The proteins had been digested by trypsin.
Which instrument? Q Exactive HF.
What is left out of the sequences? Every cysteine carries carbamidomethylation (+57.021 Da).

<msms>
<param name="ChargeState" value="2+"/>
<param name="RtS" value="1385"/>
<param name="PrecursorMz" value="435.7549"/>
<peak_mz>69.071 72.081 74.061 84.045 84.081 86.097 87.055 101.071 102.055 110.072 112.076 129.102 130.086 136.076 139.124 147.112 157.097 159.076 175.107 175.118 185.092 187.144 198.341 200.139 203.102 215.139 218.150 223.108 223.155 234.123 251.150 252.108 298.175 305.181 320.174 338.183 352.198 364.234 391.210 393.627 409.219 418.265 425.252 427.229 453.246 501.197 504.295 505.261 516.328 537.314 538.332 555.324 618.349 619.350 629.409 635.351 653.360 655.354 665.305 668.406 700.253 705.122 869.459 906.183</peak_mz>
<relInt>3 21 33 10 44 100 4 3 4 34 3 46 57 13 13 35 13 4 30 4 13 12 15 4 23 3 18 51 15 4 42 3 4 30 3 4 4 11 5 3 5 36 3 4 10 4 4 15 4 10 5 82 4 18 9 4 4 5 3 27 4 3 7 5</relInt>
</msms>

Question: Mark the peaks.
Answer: 147.112 = y_1 +K | 218.150 = y_2 +A | 305.181 = y_3 +S | 418.265 = y_4 +L | 555.324 = y_5 +H | 668.406 = y_6 +I | 203.102 = b_2 +TT | 453.246 = b_4 +IH | 653.360 = b_6 +LS | 129.102 = y_1-H2O | 130.086 = y_1-NH3 | 200.139 = y_2-H2O | 537.314 = y_5-H2O | 185.092 = b_2-H2O | 298.175 = b_3-H2O | 635.351 = b_6-H2O | 74.061 = a_1 | 175.107 = a_2 | 425.252 = a_4 | 159.076 = SA internal | 187.144 = TI-CO internal | 215.139 = TI internal | 223.155 = IH-CO internal | 251.150 = IH internal | 320.174 = HLS-H2O internal | 338.183 = HLS internal | 352.198 = TIH internal | 364.234 = IHL internal | 409.219 = HLSA internal | 84.081 = K-NH3 immonium | 86.097 = L/I immonium | 110.072 = H immonium

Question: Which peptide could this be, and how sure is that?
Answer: TTIHLSAK (99%)

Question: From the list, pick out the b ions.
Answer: b2, b4 and b6.

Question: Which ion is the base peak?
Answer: At m/z 86.097: L/I immonium, corresponding to the immonium ion of leucine or isoleucine.

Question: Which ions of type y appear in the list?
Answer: y1, y2, y3, y4, y5 and y6.

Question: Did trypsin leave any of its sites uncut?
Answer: Missed sites: 0.